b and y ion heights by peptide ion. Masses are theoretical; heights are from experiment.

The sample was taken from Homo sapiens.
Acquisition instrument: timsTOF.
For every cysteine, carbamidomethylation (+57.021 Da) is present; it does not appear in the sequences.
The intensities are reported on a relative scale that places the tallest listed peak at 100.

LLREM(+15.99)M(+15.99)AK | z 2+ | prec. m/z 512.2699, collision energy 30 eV
227.175 55 b2
512.221 69 y4
512.319 66 b4
641.263 88 y5
797.364 100 y6
877.427 7 b7
910.448 39 y7

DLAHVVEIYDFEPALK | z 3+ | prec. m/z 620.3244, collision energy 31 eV
428.287 43 y4
437.214 27 b4
536.283 58 b5
557.329 48 y5
635.351 42 b6
704.398 100 y6
764.394 41 b7
819.425 84 y7
877.478 51 b8
982.488 29 y8

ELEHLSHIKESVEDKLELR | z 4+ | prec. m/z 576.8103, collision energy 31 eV
243.134 38 b2
288.203 49 y2
387.229 34 y6^2+
417.246 42 y3
501.285 13 y8^2+
530.330 37 y4
544.801 31 y9^2+
609.322 39 y10^2+
622.320 100 b5
658.425 26 y5
773.452 28 y6
798.441 32 y13^2+
887.952 34 b15^2+
898.499 39 y15^2+
902.494 13 y7
1001.563 45 y8